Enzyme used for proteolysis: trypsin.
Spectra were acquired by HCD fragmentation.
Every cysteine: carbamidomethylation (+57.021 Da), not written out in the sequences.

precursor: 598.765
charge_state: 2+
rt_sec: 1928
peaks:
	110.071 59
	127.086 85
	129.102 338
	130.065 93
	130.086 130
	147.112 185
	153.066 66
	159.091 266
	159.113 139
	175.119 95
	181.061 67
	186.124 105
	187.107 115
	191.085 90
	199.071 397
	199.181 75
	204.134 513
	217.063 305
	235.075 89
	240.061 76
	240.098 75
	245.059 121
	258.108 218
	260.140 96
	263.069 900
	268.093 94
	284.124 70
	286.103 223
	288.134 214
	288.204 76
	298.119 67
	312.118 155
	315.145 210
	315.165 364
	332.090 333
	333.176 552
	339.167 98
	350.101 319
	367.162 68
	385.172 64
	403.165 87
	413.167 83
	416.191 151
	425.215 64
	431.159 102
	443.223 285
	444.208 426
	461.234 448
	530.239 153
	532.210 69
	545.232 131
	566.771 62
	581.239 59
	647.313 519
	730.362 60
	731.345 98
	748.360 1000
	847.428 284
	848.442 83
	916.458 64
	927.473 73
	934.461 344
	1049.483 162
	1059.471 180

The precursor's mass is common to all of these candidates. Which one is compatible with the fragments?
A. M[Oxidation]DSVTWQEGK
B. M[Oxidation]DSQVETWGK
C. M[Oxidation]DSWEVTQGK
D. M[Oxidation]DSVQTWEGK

Option A. Matching b and y ions: 11 for A, 7 for B, 7 for C and 9 for D.

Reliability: very strong, 99%
Assignments: 748.36: y6, 263.07: b2, 333.18: y3, 647.31: y5, 204.13: y2, 461.23: y4, 444.21: y4-NH3, 199.07: b2-CH4SO, 315.17: y3-H2O, 934.46: y8, 129.10: y1-H2O, 332.09: b3-H2O, 350.10: b3, 443.22: y4-H2O, 847.43: y7, 159.09: imm(W), 286.10: b3-CH4SO, 258.11: QE internal, 288.13: TW internal, 315.15: WQ internal, 147.11: y1, 1049.48: y9, 416.19: TWQ internal, 545.23: TWQE internal, 130.09: y1-NH3, 245.06: b2-H2O, 187.11: y2-NH3, 186.12: y2-H2O, 431.16: b4-H2O, 260.14: TW-CO internal, 235.08: a2, 240.10: QE-H2O internal, 532.21: b5-H2O, 385.17: b4-CH4SO, 916.46: y8-H2O